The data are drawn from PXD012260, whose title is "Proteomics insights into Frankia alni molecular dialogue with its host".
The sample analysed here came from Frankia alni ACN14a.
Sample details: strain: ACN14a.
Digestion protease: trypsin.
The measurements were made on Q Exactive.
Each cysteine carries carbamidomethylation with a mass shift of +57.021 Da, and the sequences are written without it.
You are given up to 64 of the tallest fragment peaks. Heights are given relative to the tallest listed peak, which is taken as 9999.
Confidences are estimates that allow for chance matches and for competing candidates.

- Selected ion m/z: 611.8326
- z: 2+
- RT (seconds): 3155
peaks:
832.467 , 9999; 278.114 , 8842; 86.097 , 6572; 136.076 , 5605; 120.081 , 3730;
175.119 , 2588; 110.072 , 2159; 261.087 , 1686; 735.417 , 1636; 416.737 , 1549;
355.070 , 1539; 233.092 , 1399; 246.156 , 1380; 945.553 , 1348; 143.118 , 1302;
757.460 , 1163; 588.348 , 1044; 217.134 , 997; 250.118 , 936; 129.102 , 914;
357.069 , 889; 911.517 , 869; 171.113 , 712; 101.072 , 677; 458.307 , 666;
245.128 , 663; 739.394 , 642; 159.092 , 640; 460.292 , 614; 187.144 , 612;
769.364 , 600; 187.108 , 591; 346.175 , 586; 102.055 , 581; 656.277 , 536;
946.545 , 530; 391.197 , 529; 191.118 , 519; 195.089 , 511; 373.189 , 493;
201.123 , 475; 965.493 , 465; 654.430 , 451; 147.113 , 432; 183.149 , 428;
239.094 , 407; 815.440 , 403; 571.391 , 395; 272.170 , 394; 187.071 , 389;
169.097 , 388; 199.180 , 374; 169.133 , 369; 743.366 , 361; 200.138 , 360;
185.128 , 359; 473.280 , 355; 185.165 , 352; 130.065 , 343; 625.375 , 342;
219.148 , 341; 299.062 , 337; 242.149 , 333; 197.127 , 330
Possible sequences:
  YNLPFQTLAR [99%]
Calculated monoisotopic mass: 1221.6506 Da
Precursor mass error: +0.0 ppm
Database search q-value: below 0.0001
Organism: Frankia alni
Neutral mass: 1221.651 Da
Annotation:
832.467  y7
278.114  b2
86.097  immonium L/I
136.076  immonium Y
120.081  immonium F
175.119  y1
261.087  b2-NH3
735.417  y6
416.737  y7²⁺
246.156  y2
945.553  y8
588.348  y5
217.134  int(PF-CO)
250.118  a2
101.072  immonium Q
245.128  int(PF)
460.292  y4
391.197  b3
373.189  b3-H2O
815.440  y7-NH3
185.128  int(LA)
473.280  y8²⁺
Probably co-isolated: KPAVIDDPELGEIIAVR/3 at m/z 612.35, with y4 458.307, y5 571.391, b7 739.394, y7 757.460, b9 965.493